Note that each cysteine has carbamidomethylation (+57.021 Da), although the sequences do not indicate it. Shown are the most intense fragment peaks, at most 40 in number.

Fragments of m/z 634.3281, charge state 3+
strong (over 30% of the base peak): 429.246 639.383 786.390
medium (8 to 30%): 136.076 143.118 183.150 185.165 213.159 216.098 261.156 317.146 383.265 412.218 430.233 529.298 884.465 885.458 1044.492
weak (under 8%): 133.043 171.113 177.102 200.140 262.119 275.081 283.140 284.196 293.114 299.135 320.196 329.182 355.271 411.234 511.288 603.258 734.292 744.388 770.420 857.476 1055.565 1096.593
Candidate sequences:
1) TSQLVSQICNMPIPANK - 0.99
Mods: only the fixed ones
Formula: C80H137N23O26S2
Monoisotopic mass: 1899.9547 Da
Mass error: +4.1 ppm
Explained intensity: 70%
Bond coverage: 10 of 16
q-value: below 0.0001
Order not shown by the fragments: T1-Q3, S6-Q7, P12-I13, P14-A15, N16-K17
Assignments: {"y2": 261.156, "y4": 429.246, "y6": 639.383, "y6 2+": 320.196, "y7": 770.420, "y8": 884.465, "y9": 1044.492, "b3": 317.146, "b4": 430.233, "b5": 529.298, "b7": 744.388, "b8": 857.476, "y4-H2O": 411.234, "b3-H2O": 299.135, "b4-H2O": 412.218, "b5-H2O": 511.288, "int LV-CO": 185.165, "int LV": 213.159, "int SQ": 216.098, "int CN": 275.081, "int PAN": 283.140, "int SQL": 329.182, "Imm-C(cam)": 133.043}

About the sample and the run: Sample source (organism): Escherichia coli. Conditions of this sample: strain: K-12; material: cell pellet; medium: M9 minimal medium with glucose. The proteins were cleaved with trypsin. Peptides were fragmented with HCD and the spectra were recorded on Q Exactive Plus.